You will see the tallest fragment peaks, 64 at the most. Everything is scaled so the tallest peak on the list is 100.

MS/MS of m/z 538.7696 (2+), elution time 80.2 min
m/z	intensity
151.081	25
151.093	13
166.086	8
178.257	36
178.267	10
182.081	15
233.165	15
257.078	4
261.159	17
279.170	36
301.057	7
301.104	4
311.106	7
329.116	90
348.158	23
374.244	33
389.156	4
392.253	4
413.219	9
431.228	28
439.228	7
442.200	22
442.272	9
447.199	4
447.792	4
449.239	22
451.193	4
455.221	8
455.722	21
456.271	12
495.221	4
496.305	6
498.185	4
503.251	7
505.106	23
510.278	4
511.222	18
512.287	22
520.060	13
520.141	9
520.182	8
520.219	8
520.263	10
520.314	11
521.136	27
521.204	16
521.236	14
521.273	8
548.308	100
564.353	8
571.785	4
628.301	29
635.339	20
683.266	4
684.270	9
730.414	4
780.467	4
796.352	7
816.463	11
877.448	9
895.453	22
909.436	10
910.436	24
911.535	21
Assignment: SFTIVSLM[+15.9949]Y (highly likely)
Chemical formula: C50H77N9O15S; Theoretical neutral mass: 1075.5260 Da; Share of listed intensity explained: 42%; Organism: Homo sapiens; Observed mass: 1075.525 Da
Fragment ions:
182.08 → y1
311.11 → y2-H2O
329.12 → y2
348.16 → internal SLM[+15.9949]
431.23 → b4-H2O
442.20 → y3
449.24 → b4
511.22 → y4-H2O
520.31 → a5
548.31 → b5
628.30 → y5
635.34 → b6
730.41 → b7-H2O
877.45 → b8-H2O
895.45 → b8

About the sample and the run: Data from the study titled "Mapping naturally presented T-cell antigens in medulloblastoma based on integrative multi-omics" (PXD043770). This one is from Homo sapiens. Recorded for this sample: material: brain tumor tissue; clinical group: medulloblastoma; extract: HLA class I immunoprecipitation (W6/32). No enzymatic digestion preceded the measurement of these peptides. Fragmentation by CID; spectra measured on Orbitrap Fusion Lumos.